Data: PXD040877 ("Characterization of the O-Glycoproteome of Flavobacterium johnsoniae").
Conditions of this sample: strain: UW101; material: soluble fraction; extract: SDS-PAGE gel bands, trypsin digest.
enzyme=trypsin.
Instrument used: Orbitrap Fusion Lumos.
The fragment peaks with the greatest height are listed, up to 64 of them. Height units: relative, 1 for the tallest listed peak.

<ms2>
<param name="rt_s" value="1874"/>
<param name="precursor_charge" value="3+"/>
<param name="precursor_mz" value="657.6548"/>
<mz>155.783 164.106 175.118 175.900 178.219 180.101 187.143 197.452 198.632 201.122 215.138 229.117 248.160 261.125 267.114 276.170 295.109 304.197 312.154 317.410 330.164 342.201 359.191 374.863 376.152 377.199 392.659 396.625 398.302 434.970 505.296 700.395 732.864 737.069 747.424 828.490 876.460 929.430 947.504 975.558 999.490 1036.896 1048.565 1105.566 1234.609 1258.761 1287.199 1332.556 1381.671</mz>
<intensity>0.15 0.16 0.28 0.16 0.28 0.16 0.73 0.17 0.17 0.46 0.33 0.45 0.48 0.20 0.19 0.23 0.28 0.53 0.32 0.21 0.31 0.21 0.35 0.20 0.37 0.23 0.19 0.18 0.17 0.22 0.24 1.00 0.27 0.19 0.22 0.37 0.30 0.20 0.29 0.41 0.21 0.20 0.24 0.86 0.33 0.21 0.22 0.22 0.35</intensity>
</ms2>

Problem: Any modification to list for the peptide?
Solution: Yes, the following: oxidation on M5.

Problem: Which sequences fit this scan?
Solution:
* ITDIM[Oxidation]FEGTAEELKETK - very strong, 99%

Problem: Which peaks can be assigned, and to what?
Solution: 180.10 = y3-H2O²⁺, 187.14 = a2, 201.12 = int(DI-CO), 215.14 = b2, 229.12 = int(DI), 248.16 = y2, 261.13 = int(IM[Oxidation]), 267.11 = int(M[Oxidation]F-CO), 295.11 = int(M[Oxidation]F), 312.15 = b3-H2O, 330.16 = b3, 359.19 = y3-H2O, 376.15 = int(DIM[Oxidation]), 377.20 = y3, 505.30 = y4, 747.42 = y6, 876.46 = y7, 929.43 = y16²⁺, 947.50 = y8, 1048.57 = y9, 1105.57 = y10, 1234.61 = y11, 1381.67 = y12

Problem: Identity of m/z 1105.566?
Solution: The peak at m/z 1105.566 is y10: the last 10 residues (GTAEELKETK), charge 1+.

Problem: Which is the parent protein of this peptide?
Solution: Malonyl CoA-acyl carrier protein transacylase (Fjoh_1730, A5FJ54), residues 42 to 58.

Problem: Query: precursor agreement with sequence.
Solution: Compared with the calculated m/z (657.6591), the error amounts to -6.5 ppm.

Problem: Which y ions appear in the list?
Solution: y2, y3, y4, y6, y7, y8, y9, y10, y11, y12 and y16.